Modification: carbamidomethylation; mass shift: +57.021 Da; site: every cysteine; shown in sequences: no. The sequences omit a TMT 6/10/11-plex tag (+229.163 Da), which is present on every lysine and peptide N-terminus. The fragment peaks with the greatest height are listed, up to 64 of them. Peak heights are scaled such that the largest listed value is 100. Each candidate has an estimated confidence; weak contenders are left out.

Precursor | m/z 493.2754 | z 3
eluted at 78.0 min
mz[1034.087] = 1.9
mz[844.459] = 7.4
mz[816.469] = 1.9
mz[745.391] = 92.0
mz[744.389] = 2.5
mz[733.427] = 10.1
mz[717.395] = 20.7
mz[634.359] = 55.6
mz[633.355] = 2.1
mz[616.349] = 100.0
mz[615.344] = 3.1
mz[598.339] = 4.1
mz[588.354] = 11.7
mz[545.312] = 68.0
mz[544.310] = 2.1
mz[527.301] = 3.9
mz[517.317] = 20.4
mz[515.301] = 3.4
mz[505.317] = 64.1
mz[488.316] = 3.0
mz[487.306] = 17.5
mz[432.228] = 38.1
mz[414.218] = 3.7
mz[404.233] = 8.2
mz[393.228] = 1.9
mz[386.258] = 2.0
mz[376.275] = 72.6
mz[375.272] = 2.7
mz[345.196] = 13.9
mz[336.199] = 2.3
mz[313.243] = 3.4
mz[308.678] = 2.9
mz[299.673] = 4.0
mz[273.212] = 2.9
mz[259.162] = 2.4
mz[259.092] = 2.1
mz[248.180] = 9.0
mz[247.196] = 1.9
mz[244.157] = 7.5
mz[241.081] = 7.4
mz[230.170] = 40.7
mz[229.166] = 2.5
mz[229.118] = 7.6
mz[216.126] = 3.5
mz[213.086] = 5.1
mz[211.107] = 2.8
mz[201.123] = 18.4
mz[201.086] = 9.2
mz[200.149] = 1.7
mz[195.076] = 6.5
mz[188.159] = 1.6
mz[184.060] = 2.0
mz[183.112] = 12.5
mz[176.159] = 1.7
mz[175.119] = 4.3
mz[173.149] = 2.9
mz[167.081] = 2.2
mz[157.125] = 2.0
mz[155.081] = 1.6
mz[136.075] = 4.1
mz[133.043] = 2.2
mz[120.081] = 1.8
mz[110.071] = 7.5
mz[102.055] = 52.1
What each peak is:
mz,ion
376.275,y1 +K
505.317,y2 +E
634.359,y3 +E
733.427,y4 +V
345.196,b1 +D
432.228,b2 +S
545.312,b3 +L
616.349,b4 +A
745.391,b5 +E
844.459,b6 +V
487.306,y2-H2O
244.157,y2-H2O++
308.678,y3-H2O++
414.218,b2-H2O
527.301,b3-H2O
598.339,b4-H2O
404.233,a2
517.317,a3
588.354,a4
717.395,a5
816.469,a6
183.112,internal SL-H2O
201.086,internal AE
201.123,internal SL
211.107,internal EV-H2O
229.118,internal EV
241.081,internal EE-H2O
259.092,internal EE
102.055,imm(E)
230.170,whole tag
Ranked matches: {"DSLAEVEEK": "99%"}
Formula: C58[13C]8H110N12[15N]2O23
Monoisotopic mass: 1476.8077 Da
Error: -2.3 ppm
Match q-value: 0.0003
From protein: Leucine-rich repeat flightless-interacting protein 1 (Lrrfip1, Q3UZ39)
Observed mass: 1476.804 Da
Order taken from the database: none

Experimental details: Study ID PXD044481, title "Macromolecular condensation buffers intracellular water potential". The sample was prepared from Mus musculus. The digesting enzyme was trypsin. Mass spectrometer Q Exactive, fragmentation HCD.